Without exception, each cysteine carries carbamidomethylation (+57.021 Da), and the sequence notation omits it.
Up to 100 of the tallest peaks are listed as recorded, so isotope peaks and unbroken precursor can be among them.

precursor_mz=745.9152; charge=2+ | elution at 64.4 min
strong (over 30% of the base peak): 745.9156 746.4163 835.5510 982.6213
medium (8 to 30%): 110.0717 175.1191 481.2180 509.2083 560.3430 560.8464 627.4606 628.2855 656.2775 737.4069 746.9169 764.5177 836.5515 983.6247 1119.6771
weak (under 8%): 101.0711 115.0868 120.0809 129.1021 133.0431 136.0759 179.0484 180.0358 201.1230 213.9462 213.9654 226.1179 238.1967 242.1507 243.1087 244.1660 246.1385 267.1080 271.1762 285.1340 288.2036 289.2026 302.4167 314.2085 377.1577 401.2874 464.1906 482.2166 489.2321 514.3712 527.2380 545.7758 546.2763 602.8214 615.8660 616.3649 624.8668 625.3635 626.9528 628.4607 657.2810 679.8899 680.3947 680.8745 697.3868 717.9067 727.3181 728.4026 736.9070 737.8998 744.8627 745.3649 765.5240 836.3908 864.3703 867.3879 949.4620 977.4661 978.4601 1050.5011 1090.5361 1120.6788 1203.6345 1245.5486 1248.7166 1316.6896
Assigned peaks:
175.1191  y1 +R
288.2036  y2 +L
401.2874  y3 +I
514.3712  y4 +L
627.4606  y5 +L
764.5177  y6 +H
835.5510  y7 +A
982.6213  y8 +F
1119.6771  y9 +H
560.3430  y9^2
1248.7166  y10 +E
624.8668  y10^2
243.1087  b3 +GGQ
509.2083  b5 +EH
656.2775  b6 +F
727.3181  b7 +A
864.3703  b8 +H
977.4661  b9 +L
489.2321  b9^2
1090.5361  b10 +L
545.7758  b10^2
1203.6345  b11 +I
271.1762  y2-NH3
615.8660  y10-H2O^2
679.8899  y11-H2O^2
481.2180  a5
628.2855  a6
949.4620  a9
736.9070  parent-H2O^2
737.4069  parent-NH3^2
745.9156  parent^2
267.1080  int(EH)
285.1340  int(HF)
101.0711  immonium Q
110.0717  immonium H
120.0809  immonium F
482.2166  a5 M+1
546.2763  b10^2 M+1
560.8464  y9^2 M+1
616.3649  y10-H2O^2 M+1
625.3635  y10^2 M+1
628.4607  y5 M+1
657.2810  b6 M+1
746.4163  parent^2 M+1
746.9169  parent^2 M+2
765.5240  y6 M+1
836.5515  y7 M+1
983.6247  y8 M+1
1120.6788  y9 M+1
Top hit: GGQEHFAHLLILR (very strong)
Modifications: none | Molecular formula: C68H107N21O17 | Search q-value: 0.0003 | Organism: Homo sapiens | Neutral mass: 1489.816 Da | Cleavage: one end was not made by the enzyme

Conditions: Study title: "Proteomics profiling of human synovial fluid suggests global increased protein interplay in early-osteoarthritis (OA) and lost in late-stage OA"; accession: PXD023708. Sampled organism(s): Homo sapiens. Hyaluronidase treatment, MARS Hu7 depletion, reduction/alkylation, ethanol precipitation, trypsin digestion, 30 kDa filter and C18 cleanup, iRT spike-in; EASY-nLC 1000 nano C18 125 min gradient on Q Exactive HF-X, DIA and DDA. Recorded for this sample: material: synovial fluid; clinical group: knee osteoarthritis. enzyme=trypsin. Note that the data were acquired on Q Exactive HF-X with HCD fragmentation.